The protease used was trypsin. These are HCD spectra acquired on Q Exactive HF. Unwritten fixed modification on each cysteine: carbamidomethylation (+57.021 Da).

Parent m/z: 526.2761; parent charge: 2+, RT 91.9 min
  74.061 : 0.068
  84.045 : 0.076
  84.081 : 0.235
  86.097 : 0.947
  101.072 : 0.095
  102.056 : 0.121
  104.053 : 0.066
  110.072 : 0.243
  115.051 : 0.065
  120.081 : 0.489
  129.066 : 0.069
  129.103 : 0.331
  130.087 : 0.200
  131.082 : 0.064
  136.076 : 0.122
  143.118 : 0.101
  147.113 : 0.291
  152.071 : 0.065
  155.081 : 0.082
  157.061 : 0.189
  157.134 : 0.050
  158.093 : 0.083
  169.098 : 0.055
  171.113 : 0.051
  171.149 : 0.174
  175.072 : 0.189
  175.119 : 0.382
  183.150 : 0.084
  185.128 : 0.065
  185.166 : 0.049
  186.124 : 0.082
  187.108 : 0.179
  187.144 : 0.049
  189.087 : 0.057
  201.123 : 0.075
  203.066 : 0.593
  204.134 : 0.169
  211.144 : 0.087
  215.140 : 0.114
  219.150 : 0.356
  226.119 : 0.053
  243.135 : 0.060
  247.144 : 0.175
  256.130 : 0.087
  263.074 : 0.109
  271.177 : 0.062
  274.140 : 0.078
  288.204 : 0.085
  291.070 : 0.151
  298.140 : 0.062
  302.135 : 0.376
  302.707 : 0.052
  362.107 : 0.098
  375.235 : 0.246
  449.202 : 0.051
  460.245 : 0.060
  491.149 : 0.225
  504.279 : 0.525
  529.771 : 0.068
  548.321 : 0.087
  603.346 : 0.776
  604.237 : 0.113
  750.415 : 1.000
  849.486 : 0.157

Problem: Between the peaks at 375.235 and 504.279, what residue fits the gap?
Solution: The two peaks differ by 129.044; this matches glutamate (E), residue mass 129.043.

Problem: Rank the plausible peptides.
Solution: SDVFVESLR
Match confidence: high

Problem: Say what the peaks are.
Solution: 750.415 -> y6, 86.097 -> imm(L/I), 603.346 -> y5, 203.066 -> b2, 504.279 -> y4, 120.081 -> imm(F), 175.119 -> y1, 302.135 -> b3, 219.150 -> internal-VF-CO, 375.235 -> y3, 175.072 -> a2, 247.144 -> internal-VF, 849.486 -> y7, 102.056 -> imm(E), 288.204 -> y2, 158.093 -> y1-NH3, 274.140 -> a3, 84.045 -> imm(E-H2O), 201.123 -> internal-SL, 271.177 -> y2-NH3, 449.202 -> b4

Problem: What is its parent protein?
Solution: 26S proteasome non-ATPase regulatory subunit 2 (rpn-1, Q9GZH5, Caenorhabditis elegans), residues 571 to 579.